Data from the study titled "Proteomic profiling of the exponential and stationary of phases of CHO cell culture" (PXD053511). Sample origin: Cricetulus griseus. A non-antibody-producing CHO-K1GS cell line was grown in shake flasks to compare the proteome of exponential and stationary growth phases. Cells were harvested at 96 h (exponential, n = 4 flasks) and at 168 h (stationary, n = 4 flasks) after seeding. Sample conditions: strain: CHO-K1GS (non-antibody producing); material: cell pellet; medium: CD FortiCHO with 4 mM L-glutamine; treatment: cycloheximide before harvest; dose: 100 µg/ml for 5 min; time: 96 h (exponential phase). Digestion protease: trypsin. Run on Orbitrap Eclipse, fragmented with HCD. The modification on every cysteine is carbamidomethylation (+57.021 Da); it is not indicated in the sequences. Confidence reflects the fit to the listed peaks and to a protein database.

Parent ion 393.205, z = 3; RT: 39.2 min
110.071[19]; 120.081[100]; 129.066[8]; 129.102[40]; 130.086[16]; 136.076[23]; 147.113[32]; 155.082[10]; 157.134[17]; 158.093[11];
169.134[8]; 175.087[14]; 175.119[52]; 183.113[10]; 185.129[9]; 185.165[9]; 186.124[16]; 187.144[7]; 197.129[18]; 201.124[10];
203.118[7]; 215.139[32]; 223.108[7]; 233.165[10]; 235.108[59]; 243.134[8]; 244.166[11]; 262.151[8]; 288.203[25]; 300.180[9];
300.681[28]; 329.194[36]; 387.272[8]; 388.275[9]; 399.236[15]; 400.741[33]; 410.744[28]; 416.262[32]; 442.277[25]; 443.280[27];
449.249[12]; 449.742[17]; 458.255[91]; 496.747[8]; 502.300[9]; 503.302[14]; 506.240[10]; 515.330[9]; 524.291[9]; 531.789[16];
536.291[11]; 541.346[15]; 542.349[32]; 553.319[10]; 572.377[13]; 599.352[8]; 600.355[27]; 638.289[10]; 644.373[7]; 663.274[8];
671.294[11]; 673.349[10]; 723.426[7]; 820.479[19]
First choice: DFDREVQIR
Probability: 0.99
PTMs: none
Share of listed intensity explained: 40%
Bonds covered: 8 of 8
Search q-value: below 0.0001
Protein: Borealin (Cdca8, A0A8C2LQF1)
Species: Cricetulus griseus
Order taken from the database: none
Labelled peaks:
- 175.119: y1+
- 288.203: y2+
- 416.262: y3+
- 515.330: y4+
- 644.373: y5+
- 400.741: y6++
- 458.255: y7++
- 531.789: y8++
- 663.274: b5+
- 158.093: y1-NH3+
- 399.236: y3-NH3+
- 449.249: y7-H2O++
- 449.742: y7-NH3++
- 235.108: a2+
- 120.081: Imm-F